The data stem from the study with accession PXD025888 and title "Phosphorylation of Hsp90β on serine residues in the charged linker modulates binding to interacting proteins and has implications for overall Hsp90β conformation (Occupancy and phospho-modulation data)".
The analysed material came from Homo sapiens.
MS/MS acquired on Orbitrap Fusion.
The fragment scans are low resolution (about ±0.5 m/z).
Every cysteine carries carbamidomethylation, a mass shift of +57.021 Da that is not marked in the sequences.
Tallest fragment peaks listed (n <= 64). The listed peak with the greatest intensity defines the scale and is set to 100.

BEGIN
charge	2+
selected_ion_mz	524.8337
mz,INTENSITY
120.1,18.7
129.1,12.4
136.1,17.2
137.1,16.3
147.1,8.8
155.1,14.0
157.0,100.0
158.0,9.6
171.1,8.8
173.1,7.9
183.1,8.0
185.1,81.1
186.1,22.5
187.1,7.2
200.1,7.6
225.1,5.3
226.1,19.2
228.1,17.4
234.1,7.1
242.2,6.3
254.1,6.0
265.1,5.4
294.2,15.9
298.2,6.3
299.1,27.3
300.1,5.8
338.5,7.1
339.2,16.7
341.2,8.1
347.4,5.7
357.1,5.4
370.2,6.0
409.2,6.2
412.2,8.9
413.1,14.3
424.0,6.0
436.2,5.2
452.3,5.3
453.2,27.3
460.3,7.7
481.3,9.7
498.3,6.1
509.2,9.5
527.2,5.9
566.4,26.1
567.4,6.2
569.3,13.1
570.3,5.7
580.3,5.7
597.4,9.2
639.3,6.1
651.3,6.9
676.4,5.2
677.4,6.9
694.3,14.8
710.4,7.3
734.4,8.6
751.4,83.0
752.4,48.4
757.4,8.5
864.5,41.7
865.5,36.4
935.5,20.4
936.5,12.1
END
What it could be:
1. LALGQINIAK[Label:13C(6)15N(2)] (confidence 99%)
Elemental formula: C41[13C]6H85N11[15N]2O13
Calculated monoisotopic mass: 1047.6532 Da
Matched intensity: 55%
Species: Homo sapiens
Measured neutral mass: 1047.653 Da
Order taken from the database: none
What each peak is:
155.1 y1+
157.0 a2+
185.1 b2+
226.1 y2+
298.2 b3+
339.2 y3+
436.2 y4-NH3+
453.2 y4+
566.4 y5+
567.4 y5+ isotope
676.4 y6-H2O+
677.4 y6-NH3+
694.3 y6+
710.4 b7+
734.4 y7-NH3+
751.4 y7+
752.4 y7+ isotope
864.5 y8+
935.5 y9+
936.5 y9+ isotope